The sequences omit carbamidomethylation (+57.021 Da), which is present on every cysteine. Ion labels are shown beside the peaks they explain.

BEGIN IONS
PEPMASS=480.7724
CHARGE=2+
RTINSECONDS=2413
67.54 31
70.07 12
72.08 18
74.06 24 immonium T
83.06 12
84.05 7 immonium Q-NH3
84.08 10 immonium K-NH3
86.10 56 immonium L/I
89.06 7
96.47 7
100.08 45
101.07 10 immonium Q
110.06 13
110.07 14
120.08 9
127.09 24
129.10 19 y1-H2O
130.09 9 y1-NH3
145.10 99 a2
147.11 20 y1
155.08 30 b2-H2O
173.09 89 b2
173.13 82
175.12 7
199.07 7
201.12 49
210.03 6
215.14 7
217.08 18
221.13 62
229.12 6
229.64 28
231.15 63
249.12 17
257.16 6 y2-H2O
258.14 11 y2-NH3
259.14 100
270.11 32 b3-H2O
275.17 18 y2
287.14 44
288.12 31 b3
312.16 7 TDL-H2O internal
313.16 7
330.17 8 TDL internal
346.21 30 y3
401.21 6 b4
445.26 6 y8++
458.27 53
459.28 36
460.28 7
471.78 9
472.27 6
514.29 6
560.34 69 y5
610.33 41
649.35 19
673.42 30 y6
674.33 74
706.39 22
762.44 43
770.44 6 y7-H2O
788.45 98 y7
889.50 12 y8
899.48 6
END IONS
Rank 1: ATDLTLAQK (confidence 0.99)
PTMs: none
Elemental formula: C41H73N11O15
Theoretical neutral mass: 959.5288 Da
Mass error: +1.5 ppm
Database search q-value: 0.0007
Taxon: Pristionchus pacificus

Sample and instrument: The study covers Caenorhabditis briggsae and Pristionchus pacificus. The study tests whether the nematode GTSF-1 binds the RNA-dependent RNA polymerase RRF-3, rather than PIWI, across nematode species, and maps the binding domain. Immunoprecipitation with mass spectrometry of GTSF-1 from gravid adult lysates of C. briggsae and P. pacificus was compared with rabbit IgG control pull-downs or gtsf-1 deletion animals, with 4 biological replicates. Conditions of this sample: material: whole animals (gravid adults); genotype: wild type; treatment: IgG control (rabbit IgG); time: adult; extract: immunoprecipitation. Digestion protease: trypsin. The instrument in this experiment was Q Exactive Plus; ions were fragmented by HCD.